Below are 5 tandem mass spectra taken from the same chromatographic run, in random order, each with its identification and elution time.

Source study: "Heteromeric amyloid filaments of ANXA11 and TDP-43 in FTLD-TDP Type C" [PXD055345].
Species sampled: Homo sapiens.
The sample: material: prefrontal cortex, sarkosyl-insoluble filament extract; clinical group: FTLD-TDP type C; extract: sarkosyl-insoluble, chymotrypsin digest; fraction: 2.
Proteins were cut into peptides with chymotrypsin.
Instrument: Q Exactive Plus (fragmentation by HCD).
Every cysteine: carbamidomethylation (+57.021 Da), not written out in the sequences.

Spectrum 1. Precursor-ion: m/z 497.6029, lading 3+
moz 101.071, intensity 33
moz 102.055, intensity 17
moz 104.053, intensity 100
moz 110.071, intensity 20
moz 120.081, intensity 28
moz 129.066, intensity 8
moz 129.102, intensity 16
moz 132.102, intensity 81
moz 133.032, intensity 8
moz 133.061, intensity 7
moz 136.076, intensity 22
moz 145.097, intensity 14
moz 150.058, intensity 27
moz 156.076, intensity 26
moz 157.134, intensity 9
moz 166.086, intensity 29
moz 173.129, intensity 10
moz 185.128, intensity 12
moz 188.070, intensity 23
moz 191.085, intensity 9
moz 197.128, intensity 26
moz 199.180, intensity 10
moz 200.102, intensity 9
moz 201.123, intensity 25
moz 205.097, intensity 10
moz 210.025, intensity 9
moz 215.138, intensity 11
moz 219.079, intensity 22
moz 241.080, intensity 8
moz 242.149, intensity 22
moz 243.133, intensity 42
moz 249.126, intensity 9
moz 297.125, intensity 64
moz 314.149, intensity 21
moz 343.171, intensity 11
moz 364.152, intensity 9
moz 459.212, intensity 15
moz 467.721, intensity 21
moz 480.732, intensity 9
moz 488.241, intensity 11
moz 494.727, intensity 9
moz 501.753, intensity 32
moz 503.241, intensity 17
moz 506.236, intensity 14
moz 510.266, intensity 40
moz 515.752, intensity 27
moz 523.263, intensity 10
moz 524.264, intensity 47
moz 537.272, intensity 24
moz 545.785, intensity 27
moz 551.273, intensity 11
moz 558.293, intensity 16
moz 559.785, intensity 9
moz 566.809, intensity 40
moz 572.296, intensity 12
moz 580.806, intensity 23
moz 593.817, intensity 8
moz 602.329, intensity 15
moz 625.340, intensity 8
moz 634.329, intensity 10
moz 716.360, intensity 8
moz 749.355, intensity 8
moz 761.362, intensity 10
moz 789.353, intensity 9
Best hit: RGEYKDNALLAQL (very strong)
Fragment annotation: 101.071 immonium Q; 102.055 immonium E; 132.102 y1; 136.076 immonium Y; 242.149 y2-H2O; 243.133 y2-NH3; 343.171 b3; 459.212 b8-NH3++; 467.721 b8++; 506.236 b4; 515.752 b9-NH3++; 524.264 b9++; 572.296 b10-NH3++; 580.806 b10++; 634.329 b5; 749.355 b6
Elution time: 75.3 minutes

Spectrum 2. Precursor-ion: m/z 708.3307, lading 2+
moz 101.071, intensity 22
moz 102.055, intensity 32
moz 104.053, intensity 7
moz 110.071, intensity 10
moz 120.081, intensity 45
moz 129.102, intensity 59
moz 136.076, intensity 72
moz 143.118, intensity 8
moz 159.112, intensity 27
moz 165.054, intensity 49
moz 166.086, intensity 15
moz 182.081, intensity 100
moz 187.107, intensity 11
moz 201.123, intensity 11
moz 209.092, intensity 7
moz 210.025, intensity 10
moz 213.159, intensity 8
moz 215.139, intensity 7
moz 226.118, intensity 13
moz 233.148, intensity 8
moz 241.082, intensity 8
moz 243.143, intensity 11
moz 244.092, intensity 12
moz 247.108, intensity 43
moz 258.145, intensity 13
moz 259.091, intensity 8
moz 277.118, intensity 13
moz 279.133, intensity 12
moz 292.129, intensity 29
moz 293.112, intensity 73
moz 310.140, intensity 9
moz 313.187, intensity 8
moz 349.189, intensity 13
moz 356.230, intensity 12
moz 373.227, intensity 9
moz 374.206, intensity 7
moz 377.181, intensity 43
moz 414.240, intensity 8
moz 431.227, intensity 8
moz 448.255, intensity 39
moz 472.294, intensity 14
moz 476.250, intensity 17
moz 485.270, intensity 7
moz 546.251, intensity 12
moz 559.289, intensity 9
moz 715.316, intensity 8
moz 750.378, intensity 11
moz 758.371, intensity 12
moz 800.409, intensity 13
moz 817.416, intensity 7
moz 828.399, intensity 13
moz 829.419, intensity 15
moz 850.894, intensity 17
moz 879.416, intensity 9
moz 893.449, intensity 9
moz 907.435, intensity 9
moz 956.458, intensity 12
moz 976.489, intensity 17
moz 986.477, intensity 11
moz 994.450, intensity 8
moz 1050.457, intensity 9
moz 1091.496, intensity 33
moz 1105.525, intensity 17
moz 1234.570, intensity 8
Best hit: KMLVNENFEEY (very strong)
Fragment annotation: 102.055 immonium E; 104.053 immonium M; 120.081 immonium F; 136.076 immonium Y; 182.081 y1; 293.112 y2-H2O; 349.189 b6-H2O++; 373.227 b3; 472.294 b4; 829.419 b7; 976.489 b8; 1105.525 b9; 1234.570 b10
Elution time: 73.3 minutes

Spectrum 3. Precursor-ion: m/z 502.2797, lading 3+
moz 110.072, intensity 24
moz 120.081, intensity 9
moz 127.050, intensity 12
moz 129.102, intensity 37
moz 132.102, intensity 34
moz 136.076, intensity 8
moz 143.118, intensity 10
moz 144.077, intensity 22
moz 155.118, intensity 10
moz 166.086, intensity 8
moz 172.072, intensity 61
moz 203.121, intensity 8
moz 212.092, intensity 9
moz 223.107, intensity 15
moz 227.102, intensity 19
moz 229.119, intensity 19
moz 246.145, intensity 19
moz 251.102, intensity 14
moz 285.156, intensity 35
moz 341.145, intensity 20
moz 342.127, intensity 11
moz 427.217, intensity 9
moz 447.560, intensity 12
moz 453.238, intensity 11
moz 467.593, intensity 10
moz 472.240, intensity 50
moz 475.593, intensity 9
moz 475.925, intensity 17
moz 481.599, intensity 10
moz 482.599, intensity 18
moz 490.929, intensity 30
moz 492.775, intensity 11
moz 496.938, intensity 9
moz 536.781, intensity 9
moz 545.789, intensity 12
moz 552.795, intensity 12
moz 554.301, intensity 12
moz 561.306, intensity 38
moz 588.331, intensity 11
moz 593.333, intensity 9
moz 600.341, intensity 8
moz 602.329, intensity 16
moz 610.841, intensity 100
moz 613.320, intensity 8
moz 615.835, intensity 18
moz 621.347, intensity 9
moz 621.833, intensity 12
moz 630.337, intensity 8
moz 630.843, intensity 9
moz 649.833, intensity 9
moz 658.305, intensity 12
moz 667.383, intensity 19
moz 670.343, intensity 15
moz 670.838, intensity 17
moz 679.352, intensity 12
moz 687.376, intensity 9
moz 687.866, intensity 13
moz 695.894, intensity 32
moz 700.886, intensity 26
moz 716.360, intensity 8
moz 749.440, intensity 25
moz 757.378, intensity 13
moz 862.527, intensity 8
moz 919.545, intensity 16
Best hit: NGIVHRDLKPENL (very strong)
Fragment annotation: 110.072 immonium H; 132.102 y1; 144.077 a2; 172.072 b2; 227.102 int. PE; 229.119 y2-NH3; 246.145 y2; 285.156 b3; 341.145 int. PEN; 472.240 y4; 492.775 y8++; 552.795 y9-NH3++; 561.306 y9++; 600.341 y5; 602.329 y10-NH3++; 610.841 y10++; 621.347 b11-H2O++; 621.833 b11-NH3++; 667.383 y11++; 695.894 y12++
Elution time: 40.7 minutes

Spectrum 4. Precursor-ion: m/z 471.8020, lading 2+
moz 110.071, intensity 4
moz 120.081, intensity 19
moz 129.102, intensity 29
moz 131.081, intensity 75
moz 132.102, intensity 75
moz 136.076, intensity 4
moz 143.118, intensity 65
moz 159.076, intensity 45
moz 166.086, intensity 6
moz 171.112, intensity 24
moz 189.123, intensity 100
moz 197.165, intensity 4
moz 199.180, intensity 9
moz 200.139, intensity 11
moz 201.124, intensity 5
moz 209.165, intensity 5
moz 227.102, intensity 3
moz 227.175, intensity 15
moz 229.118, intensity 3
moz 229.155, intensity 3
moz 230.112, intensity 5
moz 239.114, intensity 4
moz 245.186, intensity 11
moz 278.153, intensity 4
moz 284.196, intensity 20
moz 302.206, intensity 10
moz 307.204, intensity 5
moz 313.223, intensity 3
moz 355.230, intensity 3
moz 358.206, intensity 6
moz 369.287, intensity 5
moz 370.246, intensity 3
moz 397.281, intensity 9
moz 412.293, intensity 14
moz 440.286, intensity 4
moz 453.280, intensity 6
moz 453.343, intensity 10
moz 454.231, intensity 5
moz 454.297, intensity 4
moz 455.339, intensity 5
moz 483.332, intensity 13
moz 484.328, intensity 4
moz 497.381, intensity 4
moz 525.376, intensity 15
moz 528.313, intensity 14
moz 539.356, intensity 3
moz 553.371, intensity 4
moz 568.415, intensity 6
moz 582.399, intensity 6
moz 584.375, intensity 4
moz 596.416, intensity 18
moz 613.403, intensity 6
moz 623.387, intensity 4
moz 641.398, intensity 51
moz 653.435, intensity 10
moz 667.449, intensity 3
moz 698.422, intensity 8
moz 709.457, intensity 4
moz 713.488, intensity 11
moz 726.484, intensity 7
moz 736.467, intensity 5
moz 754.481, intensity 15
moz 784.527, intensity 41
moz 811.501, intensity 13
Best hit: SAAKLGLLGL (very strong)
Fragment annotation: 131.081 a2; 132.102 y1; 159.076 b2; 171.112 y2-H2O; 189.123 y2; 199.180 int. LL-CO; 200.139 int. AK; 227.175 int. LL; 230.112 b3; 284.196 y3-H2O; 302.206 y3; 313.223 int. AKL; 358.206 b4; 370.246 int. AKLG; 397.281 y4-H2O; 412.293 int. KLGL; 453.280 b5-H2O; 528.313 b6; 613.403 a7; 623.387 b7-H2O; 641.398 b7; 713.488 y7; 726.484 a8; 736.467 b8-H2O; 754.481 b8; 784.527 y8; 811.501 b9
Elution time: 94.1 minutes

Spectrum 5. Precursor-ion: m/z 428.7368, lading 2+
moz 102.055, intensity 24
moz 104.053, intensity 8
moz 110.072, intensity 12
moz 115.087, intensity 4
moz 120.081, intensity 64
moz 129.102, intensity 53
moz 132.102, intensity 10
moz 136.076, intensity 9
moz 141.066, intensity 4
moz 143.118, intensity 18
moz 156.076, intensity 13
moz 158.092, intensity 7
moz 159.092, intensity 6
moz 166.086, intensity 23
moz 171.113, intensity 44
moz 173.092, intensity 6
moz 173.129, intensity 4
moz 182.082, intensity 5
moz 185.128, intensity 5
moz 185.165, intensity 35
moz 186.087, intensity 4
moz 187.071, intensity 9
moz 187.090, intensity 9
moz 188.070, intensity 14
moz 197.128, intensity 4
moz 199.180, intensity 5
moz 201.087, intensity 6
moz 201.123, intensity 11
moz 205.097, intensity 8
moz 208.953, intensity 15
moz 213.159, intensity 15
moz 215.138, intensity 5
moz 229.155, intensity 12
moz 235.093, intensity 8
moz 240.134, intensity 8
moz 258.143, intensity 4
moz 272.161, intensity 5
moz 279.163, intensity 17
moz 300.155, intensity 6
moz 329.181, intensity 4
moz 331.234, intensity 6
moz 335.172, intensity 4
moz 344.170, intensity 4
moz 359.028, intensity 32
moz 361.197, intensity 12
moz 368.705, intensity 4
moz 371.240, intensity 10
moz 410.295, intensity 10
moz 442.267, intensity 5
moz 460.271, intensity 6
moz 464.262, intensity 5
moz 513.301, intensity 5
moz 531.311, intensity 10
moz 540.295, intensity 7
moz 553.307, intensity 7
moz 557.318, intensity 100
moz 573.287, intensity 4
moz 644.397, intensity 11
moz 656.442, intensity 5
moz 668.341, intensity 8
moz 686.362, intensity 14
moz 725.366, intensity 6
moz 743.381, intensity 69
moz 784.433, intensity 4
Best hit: LGEPVRW (very strong)
Fragment annotation: 102.055 immonium E; 143.118 a2; 159.092 immonium W; 171.113 b2; 205.097 y1; 272.161 a3; 279.163 y4++; 300.155 b3; 335.172 y5-NH3++; 344.170 y2-NH3; 361.197 y2; 460.271 y3; 540.295 y4-NH3; 557.318 y4; 686.362 y5; 725.366 y6-H2O; 743.381 y6
Elution time: 62.1 minutes